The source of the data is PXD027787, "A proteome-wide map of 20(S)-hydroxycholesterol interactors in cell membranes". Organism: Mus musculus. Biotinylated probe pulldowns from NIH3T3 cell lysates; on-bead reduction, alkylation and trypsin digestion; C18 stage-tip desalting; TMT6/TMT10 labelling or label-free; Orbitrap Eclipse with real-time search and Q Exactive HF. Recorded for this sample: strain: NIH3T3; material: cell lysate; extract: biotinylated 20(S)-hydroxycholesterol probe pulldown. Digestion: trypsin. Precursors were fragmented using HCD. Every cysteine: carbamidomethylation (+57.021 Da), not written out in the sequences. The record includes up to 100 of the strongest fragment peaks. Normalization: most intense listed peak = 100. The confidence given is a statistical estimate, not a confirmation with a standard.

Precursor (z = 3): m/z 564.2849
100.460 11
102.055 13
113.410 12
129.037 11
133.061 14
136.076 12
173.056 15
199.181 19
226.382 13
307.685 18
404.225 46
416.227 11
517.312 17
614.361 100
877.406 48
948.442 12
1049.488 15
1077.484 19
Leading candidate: YLRDEAEAEPLGTAR
Est. probability: 0.90
PTMs: none
Elemental formula: C72H115N21O26
Monoisotopic mass: 1689.8322 Da
Cleavages seen: 5 of 14
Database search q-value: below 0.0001
Taxon: Mus musculus
Precursor neutral mass: 1689.833 Da
Residues whose order the peaks leave open: Y1-E7, G12-R15
Assigned peaks: imm. E = 102.055; imm. Y = 136.076; y6 2+ = 307.685; y4 = 404.225; b3-NH3 = 416.227; y5 = 517.312; y6 = 614.361; b7 = 877.406; b8 = 948.442; a9 = 1049.488; b9 = 1077.484